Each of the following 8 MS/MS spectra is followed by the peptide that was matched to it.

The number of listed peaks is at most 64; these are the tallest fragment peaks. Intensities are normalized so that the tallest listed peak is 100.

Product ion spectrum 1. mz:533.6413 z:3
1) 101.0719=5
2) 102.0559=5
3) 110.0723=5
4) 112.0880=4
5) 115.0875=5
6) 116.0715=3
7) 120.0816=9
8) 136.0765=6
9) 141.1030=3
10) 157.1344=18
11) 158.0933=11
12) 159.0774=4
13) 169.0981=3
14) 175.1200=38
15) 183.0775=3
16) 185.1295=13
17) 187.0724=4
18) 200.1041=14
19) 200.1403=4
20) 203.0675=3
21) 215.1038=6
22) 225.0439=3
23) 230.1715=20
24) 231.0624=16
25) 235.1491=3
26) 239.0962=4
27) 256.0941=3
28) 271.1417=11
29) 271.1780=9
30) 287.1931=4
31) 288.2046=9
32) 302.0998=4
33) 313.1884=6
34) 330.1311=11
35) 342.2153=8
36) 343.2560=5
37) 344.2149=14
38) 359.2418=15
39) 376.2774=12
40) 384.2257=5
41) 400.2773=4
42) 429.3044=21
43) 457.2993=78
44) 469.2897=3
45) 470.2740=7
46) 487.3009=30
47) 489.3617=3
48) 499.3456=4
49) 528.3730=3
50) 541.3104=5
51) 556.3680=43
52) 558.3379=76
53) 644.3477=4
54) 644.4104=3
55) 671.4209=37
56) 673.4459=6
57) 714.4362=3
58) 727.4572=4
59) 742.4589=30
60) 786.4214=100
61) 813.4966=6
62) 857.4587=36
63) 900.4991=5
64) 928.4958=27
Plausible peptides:
- [+229.1629]-GGIVDDAALAQALR 0.99
Ions assigned: {"101.0719": "immonium Q", "112.0880": "immonium R-NH3", "157.1344": "int(AL-CO)", "158.0933": "y1-NH3", "159.0774": "int(DA-CO)", "175.1200": "y1", "185.1295": "int(AL)", "187.0724": "int(DA)", "200.1041": "int(AQ)", "203.0675": "int(DD-CO)", "215.1038": "int(VD)", "230.1715": "intact tag", "231.0624": "int(DD)", "271.1417": "int(AQA)", "271.1780": "y2-NH3", "287.1931": "b1", "288.2046": "y2", "302.0998": "int(DDA)", "313.1884": "int(LAQ)", "330.1311": "int(VDD)", "342.2153": "y3-NH3", "344.2149": "b2", "359.2418": "y3", "384.2257": "int(ALAQ)", "429.3044": "a3", "457.2993": "b3", "469.2897": "y4-H2O", "470.2740": "y4-NH3", "487.3009": "y4", "528.3730": "a4", "541.3104": "y5-NH3", "556.3680": "b4", "558.3379": "y5", "671.4209": "y6", "742.4589": "y7", "786.4214": "b6", "813.4966": "y8", "857.4587": "b7", "900.4991": "a8", "928.4958": "b8"}

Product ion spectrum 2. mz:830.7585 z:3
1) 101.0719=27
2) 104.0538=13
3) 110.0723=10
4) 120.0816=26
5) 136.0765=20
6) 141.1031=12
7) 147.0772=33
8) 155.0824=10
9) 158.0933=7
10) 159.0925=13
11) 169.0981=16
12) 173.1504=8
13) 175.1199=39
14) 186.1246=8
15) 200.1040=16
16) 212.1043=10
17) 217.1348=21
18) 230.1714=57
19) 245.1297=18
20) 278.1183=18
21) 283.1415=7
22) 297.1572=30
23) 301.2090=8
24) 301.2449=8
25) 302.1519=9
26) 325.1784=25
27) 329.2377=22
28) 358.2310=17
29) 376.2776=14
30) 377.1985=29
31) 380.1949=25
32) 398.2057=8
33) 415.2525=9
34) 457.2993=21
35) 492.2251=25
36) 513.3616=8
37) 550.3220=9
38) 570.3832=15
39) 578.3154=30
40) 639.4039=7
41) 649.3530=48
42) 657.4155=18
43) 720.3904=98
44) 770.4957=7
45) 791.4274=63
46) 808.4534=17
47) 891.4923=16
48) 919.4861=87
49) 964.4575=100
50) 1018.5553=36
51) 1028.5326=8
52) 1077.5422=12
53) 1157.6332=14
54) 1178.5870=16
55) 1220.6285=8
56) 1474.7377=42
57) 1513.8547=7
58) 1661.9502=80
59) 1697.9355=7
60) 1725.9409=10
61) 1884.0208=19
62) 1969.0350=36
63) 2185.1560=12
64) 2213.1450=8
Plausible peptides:
- [+229.1629]-QVLSLQSGDVREPSWGPFMQ 0.99
Ions assigned: {"101.0719": "immonium Q", "104.0538": "immonium M", "120.0816": "immonium F", "147.0772": "y1", "159.0925": "immonium W", "230.1714": "intact tag", "278.1183": "y2", "358.2310": "b1", "457.2993": "b2", "570.3832": "b3", "639.4039": "b4-H2O", "657.4155": "b4", "770.4957": "b5", "1157.6332": "b9", "1697.9355": "a14", "1725.9409": "b14", "1969.0350": "b16", "2185.1560": "a18", "2213.1450": "b18"}

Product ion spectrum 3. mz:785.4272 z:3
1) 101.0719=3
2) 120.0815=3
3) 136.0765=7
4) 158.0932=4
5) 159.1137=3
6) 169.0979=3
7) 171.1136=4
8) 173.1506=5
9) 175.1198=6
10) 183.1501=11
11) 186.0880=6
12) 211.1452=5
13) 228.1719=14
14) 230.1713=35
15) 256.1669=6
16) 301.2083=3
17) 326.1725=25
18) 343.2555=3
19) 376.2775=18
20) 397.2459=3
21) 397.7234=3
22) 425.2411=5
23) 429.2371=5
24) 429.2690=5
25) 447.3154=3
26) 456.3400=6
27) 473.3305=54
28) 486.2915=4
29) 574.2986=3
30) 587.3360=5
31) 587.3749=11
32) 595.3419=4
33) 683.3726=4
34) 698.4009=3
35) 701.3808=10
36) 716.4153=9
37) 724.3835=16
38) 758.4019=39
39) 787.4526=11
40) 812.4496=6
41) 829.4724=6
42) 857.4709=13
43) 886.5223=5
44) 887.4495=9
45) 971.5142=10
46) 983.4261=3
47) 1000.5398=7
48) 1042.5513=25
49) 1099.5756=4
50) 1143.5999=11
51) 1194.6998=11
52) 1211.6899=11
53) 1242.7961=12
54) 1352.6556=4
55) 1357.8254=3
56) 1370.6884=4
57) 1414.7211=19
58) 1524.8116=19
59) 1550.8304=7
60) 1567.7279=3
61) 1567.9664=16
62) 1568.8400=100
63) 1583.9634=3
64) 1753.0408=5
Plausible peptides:
- [+229.1629]-AGAGTNGVNATPLDVAENPK[+229.1629] 0.99
Ions assigned: {"186.0880": "int(GAG)", "230.1713": "intact tag", "301.2083": "b1", "326.1725": "int(PLD)", "376.2775": "y1", "425.2411": "int(PLDV)", "429.2690": "b3", "473.3305": "y2", "486.2915": "b4", "587.3360": "b5", "587.3749": "y3", "683.3726": "b6-H2O", "698.4009": "y4-H2O", "701.3808": "b6", "716.4153": "y4", "758.4019": "b7", "787.4526": "y5", "829.4724": "a8", "857.4709": "b8", "886.5223": "y6", "971.5142": "b9", "1042.5513": "b10", "1143.5999": "b11", "1211.6899": "y9"}

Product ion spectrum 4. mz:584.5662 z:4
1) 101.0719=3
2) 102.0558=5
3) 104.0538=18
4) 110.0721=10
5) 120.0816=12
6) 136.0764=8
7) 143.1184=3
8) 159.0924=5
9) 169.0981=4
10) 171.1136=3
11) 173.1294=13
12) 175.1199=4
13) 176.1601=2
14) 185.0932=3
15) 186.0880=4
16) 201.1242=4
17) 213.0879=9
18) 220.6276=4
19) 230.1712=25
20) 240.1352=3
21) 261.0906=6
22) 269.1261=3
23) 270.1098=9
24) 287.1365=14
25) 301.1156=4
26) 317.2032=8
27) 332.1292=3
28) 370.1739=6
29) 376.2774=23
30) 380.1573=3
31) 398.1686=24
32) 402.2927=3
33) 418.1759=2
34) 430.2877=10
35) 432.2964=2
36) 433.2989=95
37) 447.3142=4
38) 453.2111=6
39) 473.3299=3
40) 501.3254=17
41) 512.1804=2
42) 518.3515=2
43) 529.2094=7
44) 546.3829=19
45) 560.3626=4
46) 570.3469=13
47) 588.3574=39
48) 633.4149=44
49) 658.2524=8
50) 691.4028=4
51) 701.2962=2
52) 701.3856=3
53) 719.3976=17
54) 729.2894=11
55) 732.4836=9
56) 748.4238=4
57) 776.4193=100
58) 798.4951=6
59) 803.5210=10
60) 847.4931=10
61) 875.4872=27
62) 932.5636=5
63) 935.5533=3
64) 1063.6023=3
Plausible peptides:
- [+229.1629]-SLASMGVPDGQMEAVSLGK[+229.1629] 0.99
Ions assigned: {"101.0719": "immonium Q", "102.0558": "immonium E", "104.0538": "immonium M", "143.1184": "int(AV-CO)", "171.1136": "int(AV)", "173.1294": "int(SL-CO)", "185.0932": "int(PD-CO)", "186.0880": "int(GQ)", "201.1242": "int(SL)", "213.0879": "int(PD)", "230.1712": "intact tag", "261.0906": "int(ME)", "270.1098": "int(PDG)", "301.1156": "int(DGQ)", "317.2032": "b1", "332.1292": "int(MEA)", "376.2774": "y1", "398.1686": "int(PDGQ)", "402.2927": "a2", "430.2877": "b2", "433.2989": "y2", "473.3299": "a3", "501.3254": "b3", "529.2094": "int(PDGQM)", "546.3829": "y3", "560.3626": "a4", "570.3469": "b4-H2O", "588.3574": "b4", "633.4149": "y4", "658.2524": "int(PDGQME)", "691.4028": "a5", "701.3856": "b5-H2O", "719.3976": "b5", "732.4836": "y5", "748.4238": "a6", "776.4193": "b6", "803.5210": "y6", "847.4931": "a7", "875.4872": "b7", "932.5636": "y7", "1063.6023": "y8"}

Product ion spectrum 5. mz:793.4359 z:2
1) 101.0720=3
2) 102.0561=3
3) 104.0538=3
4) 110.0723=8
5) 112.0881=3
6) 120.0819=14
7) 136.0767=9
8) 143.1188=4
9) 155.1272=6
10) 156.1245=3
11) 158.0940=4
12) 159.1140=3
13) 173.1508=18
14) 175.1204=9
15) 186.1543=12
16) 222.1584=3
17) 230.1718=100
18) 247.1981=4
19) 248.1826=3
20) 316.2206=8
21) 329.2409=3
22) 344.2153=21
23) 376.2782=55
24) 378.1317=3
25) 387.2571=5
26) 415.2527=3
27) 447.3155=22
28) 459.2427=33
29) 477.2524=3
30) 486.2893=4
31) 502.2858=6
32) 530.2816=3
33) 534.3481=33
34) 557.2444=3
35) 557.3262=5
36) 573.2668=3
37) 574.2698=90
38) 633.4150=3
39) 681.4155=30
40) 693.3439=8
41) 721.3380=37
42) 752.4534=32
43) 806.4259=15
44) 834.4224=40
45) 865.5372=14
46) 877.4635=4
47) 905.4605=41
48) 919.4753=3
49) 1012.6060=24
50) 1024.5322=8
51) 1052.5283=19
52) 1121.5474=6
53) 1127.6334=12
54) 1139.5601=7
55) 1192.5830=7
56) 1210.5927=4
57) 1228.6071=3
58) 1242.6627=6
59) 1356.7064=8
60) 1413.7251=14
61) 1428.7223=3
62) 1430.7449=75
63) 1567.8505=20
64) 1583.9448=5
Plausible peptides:
- [+229.1629]-NDDFLAFSAK[+229.1629] 0.99
Ions assigned: {"120.0819": "immonium F", "230.1718": "intact tag", "316.2206": "a1", "344.2153": "b1", "376.2782": "y1", "378.1317": "int(DDF)", "447.3155": "y2", "459.2427": "b2", "534.3481": "y3", "557.2444": "b3-NH3", "574.2698": "b3", "681.4155": "y4", "693.3439": "a4", "721.3380": "b4", "752.4534": "y5", "806.4259": "a5", "834.4224": "b5", "865.5372": "y6", "877.4635": "a6", "905.4605": "b6", "1012.6060": "y7", "1024.5322": "a7", "1052.5283": "b7", "1121.5474": "b8-H2O", "1127.6334": "y8", "1139.5601": "b8", "1192.5830": "b9-H2O", "1210.5927": "b9", "1242.6627": "y9"}

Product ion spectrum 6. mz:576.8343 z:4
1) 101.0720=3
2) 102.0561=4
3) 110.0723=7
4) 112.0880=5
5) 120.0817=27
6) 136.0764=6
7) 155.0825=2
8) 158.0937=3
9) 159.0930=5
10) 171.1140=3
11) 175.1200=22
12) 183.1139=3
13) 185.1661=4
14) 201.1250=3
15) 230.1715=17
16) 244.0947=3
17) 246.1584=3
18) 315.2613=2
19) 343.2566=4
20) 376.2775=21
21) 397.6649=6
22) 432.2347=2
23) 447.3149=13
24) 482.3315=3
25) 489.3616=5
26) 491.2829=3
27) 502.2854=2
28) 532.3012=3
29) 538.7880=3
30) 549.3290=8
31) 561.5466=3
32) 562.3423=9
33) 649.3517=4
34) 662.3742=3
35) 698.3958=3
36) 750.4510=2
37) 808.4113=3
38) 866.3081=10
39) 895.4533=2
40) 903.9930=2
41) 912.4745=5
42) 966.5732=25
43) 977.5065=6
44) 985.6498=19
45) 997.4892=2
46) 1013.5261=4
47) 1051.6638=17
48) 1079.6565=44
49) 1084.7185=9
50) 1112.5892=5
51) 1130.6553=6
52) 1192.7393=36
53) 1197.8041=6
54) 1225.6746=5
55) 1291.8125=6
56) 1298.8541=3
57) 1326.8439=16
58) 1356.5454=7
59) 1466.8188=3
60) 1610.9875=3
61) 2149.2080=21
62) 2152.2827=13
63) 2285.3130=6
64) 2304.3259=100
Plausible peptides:
- [+229.1629]-LRPNGAAGLLVTSFEAFRR 0.99
Ions assigned: {"102.0561": "immonium E", "112.0880": "immonium R-NH3", "120.0817": "immonium F", "158.0937": "y1-NH3", "175.1200": "y1", "230.1715": "intact tag", "315.2613": "a1", "343.2566": "b1", "482.3315": "b2-NH3", "532.3012": "y15+++", "549.3290": "y4", "698.3958": "y12++", "750.4510": "b5-NH3", "808.4113": "y6-NH3", "895.4533": "y7-NH3", "912.4745": "y7", "966.5732": "b8", "1013.5261": "y8", "1051.6638": "a9", "1079.6565": "b9", "1112.5892": "y9", "1192.7393": "b10", "1225.6746": "y10", "1291.8125": "b11", "1466.8188": "y13", "2304.3259": "precursor"}

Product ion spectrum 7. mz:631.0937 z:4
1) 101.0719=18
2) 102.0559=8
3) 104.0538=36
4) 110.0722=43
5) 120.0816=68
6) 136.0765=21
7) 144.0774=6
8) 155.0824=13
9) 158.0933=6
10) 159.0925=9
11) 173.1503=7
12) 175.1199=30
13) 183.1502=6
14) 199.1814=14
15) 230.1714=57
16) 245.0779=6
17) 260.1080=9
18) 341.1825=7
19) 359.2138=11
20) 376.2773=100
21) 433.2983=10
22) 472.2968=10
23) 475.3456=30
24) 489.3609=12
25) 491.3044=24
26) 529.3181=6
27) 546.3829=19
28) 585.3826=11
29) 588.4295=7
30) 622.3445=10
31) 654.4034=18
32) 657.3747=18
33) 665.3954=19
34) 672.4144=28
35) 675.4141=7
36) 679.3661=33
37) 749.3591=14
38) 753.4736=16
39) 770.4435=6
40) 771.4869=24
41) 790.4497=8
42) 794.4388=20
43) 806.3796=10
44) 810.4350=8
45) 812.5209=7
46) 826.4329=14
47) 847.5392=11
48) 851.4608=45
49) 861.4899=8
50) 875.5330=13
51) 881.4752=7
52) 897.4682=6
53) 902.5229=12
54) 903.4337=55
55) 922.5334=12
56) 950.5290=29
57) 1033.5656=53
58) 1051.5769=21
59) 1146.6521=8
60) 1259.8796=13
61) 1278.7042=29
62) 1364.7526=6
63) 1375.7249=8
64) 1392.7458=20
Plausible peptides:
- [+229.1629]-EVAQHGVTINNLLPGPFNTDR 0.90
Ions assigned: {"101.0719": "immonium Q", "102.0559": "immonium E", "110.0722": "immonium H", "120.0816": "immonium F", "155.0824": "int(PG)", "158.0933": "y1-NH3", "175.1199": "y1", "230.1714": "intact tag", "359.2138": "b1", "529.3181": "b3", "657.3747": "b4", "749.3591": "y6", "794.4388": "b5", "806.3796": "y7", "851.4608": "b6", "903.4337": "y8", "922.5334": "a7", "950.5290": "b7", "1033.5656": "b8-H2O", "1051.5769": "b8", "1146.6521": "b9-H2O", "1278.7042": "b10", "1364.7526": "a11", "1375.7249": "b11-NH3", "1392.7458": "b11"}

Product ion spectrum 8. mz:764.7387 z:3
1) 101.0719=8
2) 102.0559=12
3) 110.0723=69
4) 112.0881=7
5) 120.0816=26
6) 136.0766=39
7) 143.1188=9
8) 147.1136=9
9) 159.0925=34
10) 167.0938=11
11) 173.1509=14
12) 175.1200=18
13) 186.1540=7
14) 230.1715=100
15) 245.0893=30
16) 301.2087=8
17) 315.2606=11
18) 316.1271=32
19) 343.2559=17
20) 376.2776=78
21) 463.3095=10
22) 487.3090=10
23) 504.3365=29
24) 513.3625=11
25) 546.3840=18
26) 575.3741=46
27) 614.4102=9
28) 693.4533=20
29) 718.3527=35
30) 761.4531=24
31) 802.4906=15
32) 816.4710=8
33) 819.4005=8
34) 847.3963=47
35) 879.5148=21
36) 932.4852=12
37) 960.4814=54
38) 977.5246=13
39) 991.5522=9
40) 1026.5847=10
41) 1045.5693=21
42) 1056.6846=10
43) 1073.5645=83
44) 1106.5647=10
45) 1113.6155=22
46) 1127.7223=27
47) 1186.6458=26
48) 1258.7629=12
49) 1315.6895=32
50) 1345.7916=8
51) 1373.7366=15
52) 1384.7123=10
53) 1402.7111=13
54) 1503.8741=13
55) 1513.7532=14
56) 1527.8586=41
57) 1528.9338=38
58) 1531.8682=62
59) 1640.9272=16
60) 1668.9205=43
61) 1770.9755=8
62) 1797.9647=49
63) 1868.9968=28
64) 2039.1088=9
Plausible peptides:
- [+229.1629]-RGC[+57.0215]DELLIESEWAQK[+229.1629] 0.99
Ions assigned: {"101.0719": "immonium Q", "102.0559": "immonium E", "112.0881": "immonium R-NH3", "159.0925": "immonium W", "230.1715": "intact tag", "376.2776": "y1", "487.3090": "y2-NH3", "504.3365": "y2", "575.3741": "y3", "718.3527": "b4", "761.4531": "y4", "819.4005": "a5", "847.3963": "b5", "932.4852": "a6", "960.4814": "b6", "977.5246": "y6", "1045.5693": "a7", "1073.5645": "b7", "1106.5647": "y7", "1186.6458": "b8", "1315.6895": "b9", "1384.7123": "b10-H2O", "1402.7111": "b10", "1513.7532": "b11-H2O"}

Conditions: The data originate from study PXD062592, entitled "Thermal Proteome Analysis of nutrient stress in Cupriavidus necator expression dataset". Organism of origin: Cupriavidus necator H16. The digestion used trypsin. Spectrometer: Q Exactive. The software merged each recognised isotope cluster into one peak at charge 1.